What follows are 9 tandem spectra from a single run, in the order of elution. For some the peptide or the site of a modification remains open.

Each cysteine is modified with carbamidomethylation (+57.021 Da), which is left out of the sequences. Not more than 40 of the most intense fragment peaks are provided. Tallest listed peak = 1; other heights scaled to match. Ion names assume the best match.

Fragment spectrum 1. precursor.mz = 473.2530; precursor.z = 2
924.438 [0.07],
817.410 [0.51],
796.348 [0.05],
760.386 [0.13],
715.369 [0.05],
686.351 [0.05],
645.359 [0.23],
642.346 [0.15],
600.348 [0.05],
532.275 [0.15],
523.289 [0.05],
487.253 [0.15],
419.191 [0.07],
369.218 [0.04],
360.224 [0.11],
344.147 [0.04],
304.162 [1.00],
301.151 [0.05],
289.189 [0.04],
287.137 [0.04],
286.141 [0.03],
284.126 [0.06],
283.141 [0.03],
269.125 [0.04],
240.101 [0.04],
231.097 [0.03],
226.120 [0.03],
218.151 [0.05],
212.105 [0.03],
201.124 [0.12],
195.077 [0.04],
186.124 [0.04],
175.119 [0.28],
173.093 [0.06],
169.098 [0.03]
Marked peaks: 175.12 [y1 +R]; 304.16 [y2 +E]; 419.19 [y3 +D]; 532.28 [y4 +L]; 645.36 [y5 +I]; 760.39 [y6 +D]; 817.41 [y7 +G]; 186.12 [b2 +KG]; 301.15 [b3 +D]; 642.35 [b6 +ILD]; 287.14 [y2-NH3]; 169.10 [b2-NH3]; 283.14 [b3-H2O]; 284.13 [b3-NH3]; 286.14 [int. GDI]
Best candidate: KGDILDER (confident)

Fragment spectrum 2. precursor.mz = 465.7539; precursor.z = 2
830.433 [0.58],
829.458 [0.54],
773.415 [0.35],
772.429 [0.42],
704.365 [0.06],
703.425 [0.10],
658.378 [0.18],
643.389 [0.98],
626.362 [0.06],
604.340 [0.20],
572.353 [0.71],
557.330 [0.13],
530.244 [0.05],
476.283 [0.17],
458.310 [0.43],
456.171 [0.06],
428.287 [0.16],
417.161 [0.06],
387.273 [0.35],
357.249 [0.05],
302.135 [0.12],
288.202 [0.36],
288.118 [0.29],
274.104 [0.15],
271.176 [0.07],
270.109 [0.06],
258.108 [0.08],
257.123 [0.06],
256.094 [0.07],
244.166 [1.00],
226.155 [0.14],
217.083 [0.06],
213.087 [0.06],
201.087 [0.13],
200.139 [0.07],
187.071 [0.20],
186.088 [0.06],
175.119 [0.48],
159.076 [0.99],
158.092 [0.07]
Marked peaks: 175.12 [y1 +R]; 288.20 [y2 +L]; 387.27 [y3 +V]; 458.31 [y4 +A]; 643.39 [y6 +NA]; 772.43 [y7 +E]; 159.08 [b2 +AS]; 288.12 [b3 +E]; 158.09 [y1-NH3]; 271.18 [y2-NH3]; 626.36 [y6-NH3]; 270.11 [b3-H2O]; 456.17 [b5-NH3]; 186.09 [int. NA]; 217.08 [int. SE]; 257.12 [int. NAA]
Best candidate: ASENAAVLR (fairly confident)

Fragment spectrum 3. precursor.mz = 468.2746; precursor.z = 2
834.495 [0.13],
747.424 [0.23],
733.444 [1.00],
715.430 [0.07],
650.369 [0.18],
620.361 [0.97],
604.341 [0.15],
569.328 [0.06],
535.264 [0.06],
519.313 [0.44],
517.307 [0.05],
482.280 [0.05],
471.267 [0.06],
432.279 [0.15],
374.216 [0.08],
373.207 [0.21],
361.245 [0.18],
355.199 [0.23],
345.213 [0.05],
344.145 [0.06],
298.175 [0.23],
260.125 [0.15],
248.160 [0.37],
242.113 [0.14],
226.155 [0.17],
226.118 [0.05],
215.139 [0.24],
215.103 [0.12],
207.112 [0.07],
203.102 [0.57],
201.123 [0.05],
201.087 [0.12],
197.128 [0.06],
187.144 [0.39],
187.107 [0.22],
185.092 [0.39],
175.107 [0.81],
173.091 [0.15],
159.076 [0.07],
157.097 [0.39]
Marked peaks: 248.16 [y2 +TK]; 361.25 [y3 +L]; 432.28 [y4 +A]; 519.31 [y5 +S]; 620.36 [y6 +T]; 733.44 [y7 +L]; 834.50 [y8 +T]; 203.10 [b2 +TT]; 715.43 [y7-H2O]; 185.09 [b2-H2O]; 298.18 [b3-H2O]; 175.11 [a2]; 159.08 [int. SA]; 187.14 [int. TL-CO]; 197.13 [int. TL-H2O]; 215.14 [int. TL]; 242.11 [int. TSA-H2O]; 260.13 [int. TSA]; 373.21 [int. LTSA]
Best candidate: TTLTSALTK (confident)

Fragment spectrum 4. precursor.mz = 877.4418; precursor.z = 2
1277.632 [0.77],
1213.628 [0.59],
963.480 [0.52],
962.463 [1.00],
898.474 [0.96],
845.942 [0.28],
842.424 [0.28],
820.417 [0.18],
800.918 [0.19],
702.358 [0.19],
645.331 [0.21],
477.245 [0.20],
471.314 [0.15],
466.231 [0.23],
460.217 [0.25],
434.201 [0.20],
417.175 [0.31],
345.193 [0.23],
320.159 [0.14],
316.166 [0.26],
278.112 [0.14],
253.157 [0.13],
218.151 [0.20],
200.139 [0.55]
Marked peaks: 218.15 [y2 +AK]; 1277.63 [y11]; 200.14 [b2 +AK]; 477.25 [b4 +YN]; 645.33 [b6 +PA]; 345.19 [b3-H2O]; 460.22 [b4-NH3]
Best candidate: AKYNPAYPYHVTMAK (fairly confident)

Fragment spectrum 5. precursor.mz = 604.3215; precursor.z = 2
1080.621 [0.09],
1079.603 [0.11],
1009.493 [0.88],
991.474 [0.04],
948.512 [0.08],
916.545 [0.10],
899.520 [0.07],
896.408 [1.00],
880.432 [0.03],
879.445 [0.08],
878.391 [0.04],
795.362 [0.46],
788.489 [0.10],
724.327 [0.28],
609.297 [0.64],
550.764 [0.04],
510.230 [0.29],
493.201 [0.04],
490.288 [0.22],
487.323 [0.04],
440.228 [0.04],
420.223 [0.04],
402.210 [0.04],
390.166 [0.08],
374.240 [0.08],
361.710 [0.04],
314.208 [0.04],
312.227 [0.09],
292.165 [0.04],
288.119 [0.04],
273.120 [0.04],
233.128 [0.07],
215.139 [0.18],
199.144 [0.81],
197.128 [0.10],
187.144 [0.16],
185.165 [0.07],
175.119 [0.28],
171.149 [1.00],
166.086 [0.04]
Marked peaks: 175.12 [y1 +R]; 510.23 [y4 +GYD]; 609.30 [y5 +V]; 724.33 [y6 +D]; 795.36 [y7 +A]; 896.41 [y8 +T]; 1009.49 [y9 +I]; 199.14 [b2 +VV]; 312.23 [b3 +I]; 273.12 [y2-NH3]; 493.20 [y4-NH3]; 878.39 [y8-H2O]; 991.47 [y9-H2O]; 171.15 [a2]; 187.14 [int. IT-CO]; 197.13 [int. IT-H2O]; 215.14 [int. IT]; 288.12 [int. TAD]; 314.21 [int. VIT]
Best candidate: VVITADVGYDR (confident)

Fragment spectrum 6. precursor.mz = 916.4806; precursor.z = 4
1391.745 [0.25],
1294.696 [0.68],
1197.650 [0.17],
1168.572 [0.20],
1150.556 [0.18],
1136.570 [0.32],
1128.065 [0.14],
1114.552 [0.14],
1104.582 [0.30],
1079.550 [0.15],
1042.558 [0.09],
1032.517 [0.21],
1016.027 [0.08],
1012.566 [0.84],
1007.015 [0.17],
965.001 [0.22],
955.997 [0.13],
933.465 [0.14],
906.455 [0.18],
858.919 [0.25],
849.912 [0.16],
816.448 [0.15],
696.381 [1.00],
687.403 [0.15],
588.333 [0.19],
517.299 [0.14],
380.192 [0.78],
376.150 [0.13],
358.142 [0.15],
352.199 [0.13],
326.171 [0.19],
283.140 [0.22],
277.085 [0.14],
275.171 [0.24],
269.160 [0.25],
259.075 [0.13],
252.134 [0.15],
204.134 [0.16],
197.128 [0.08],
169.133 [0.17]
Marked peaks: 204.13 [y2 +GK]; 275.17 [y3 +A]; 517.30 [y5 +LE]; 588.33 [y6 +A]; 687.40 [y7 +V]; 816.45 [y8 +E]; 1168.57 [b10]; 858.92 [b15^2]; 326.17 [b3-CH4SO]; 1150.56 [b10-H2O]; 849.91 [b15-H2O^2]
Best candidate: ELM(ox)VQVHDTVPHTVNVVTAGNPPGQPIEVALEAGK (tentative)

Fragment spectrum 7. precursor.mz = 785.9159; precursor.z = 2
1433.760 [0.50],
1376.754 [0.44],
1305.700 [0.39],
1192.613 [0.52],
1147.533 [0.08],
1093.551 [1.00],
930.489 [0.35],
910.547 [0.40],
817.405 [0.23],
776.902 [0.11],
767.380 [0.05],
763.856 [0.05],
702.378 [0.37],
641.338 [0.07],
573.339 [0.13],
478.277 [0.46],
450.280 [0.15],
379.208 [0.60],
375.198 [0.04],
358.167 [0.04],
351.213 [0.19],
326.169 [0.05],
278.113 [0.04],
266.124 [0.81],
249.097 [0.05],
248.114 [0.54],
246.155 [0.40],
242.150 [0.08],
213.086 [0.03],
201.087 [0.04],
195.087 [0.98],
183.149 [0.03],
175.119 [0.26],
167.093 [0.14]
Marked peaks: 175.12 [y1 +R]; 246.16 [y2 +A]; 375.20 [y3 +E]; 573.34 [y5 +VV]; 702.38 [y6 +E]; 817.41 [y7 +D]; 930.49 [y8 +L]; 1093.55 [y9 +Y]; 1192.61 [y10 +V]; 1305.70 [y11 +I]; 1433.76 [y13 +GA]; 195.09 [b2 +HG]; 266.12 [b3 +A]; 379.21 [b4 +I]; 478.28 [b5 +V]; 641.34 [b6 +Y]; 358.17 [y3-NH3]; 248.11 [b3-H2O]; 167.09 [a2]; 351.21 [a4]; 450.28 [a5]; 776.90 [prec-H2O^2]; 201.09 [int. EA]; 242.15 [int. GAI]
Best candidate: HGAIVYLDEVVEAR (confident)

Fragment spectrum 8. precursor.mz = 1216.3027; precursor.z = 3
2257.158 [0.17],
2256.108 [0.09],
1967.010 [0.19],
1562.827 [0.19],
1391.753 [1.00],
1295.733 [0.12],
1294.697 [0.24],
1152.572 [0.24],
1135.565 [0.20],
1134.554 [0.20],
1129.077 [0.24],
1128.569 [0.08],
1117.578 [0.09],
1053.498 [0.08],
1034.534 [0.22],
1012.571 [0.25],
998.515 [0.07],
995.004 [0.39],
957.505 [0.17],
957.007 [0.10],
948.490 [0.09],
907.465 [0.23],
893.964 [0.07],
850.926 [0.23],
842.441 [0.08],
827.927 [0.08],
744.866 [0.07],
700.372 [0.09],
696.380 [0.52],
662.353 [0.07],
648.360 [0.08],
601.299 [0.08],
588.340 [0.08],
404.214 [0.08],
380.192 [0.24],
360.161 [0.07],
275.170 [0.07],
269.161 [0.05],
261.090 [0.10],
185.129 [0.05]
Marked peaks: 275.17 [y3 +AGK]; 404.21 [y4 +E]; 588.34 [y6 +AL]; 601.30 [b5]; 700.37 [b6 +V]; 1053.50 [b9 +HDT]; 1152.57 [b10 +V]; 850.93 [b15^2]; 1134.55 [b10-H2O]; 1135.57 [b10-NH3]; 380.19 [int. PPGQ]
Best candidate: ELMVQVHDTVPHTVNVVTAGNPPGQPIEVALEAGK (tentative)

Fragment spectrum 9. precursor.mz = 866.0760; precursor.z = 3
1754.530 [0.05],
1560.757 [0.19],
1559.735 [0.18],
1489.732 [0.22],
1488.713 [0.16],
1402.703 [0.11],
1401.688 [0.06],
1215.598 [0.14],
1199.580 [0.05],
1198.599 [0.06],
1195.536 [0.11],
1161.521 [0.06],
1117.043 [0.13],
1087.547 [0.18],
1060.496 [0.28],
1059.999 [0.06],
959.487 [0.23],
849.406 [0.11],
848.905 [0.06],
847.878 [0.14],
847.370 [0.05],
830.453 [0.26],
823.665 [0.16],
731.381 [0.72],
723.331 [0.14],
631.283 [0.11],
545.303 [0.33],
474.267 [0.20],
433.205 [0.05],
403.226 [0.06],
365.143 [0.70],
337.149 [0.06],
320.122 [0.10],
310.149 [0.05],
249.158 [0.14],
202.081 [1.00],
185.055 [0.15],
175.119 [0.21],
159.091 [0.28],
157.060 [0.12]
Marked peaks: 175.12 [y1 +R]; 403.23 [y3 +VE]; 474.27 [y4 +A]; 545.30 [y5 +A]; 731.38 [y6 +W]; 830.45 [y7 +V]; 959.49 [y8 +E]; 1087.55 [y9 +Q]; 1215.60 [y10 +Q]; 1401.69 [y11 +W]; 1488.71 [y12 +S]; 1559.74 [y13 +A]; 848.91 [y14^2 +H]; 1060.00 [y18^2]; 202.08 [b2 +SN]; 365.14 [b3 +Y]; 1195.54 [b11]; 185.06 [b2-NH3]; 337.15 [a3]; 310.15 [int. ATH]; 159.09 [Imm-W]; 849.41 [y14^2 M+1]
Best candidate: SNYISYATHASWQQEVWAAVER (fairly confident)

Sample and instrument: The biological source of the sample is Nitrospira marina Nb-295. The sample: strain: Nb-295; material: cells. Protease used: trypsin. The instrument used was Q Exactive.